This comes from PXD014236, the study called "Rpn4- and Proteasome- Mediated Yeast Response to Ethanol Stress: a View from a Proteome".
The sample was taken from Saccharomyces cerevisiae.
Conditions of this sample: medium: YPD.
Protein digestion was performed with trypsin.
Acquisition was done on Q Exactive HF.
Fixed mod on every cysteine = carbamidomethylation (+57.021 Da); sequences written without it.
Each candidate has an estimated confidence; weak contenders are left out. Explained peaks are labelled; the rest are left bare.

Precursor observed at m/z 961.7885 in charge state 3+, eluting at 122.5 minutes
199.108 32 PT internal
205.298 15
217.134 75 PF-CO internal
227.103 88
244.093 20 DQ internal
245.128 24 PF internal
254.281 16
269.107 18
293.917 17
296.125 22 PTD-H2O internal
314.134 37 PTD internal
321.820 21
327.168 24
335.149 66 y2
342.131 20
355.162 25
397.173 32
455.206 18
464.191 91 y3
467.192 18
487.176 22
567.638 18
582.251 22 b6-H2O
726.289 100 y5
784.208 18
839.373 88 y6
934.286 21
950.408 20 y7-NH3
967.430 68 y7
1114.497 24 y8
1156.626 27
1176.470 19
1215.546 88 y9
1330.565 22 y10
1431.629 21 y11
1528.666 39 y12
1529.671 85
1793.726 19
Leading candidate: LAGDQDIGDLLPFPTDTFQLFDECR, fairly confident, 90%
PTMs: only the fixed ones | Error: +0.1 ppm | Matched intensity: 61% | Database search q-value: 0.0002 | Organism: Saccharomyces cerevisiae | Order taken from the database: L1-F13, F21-D22, C24-R25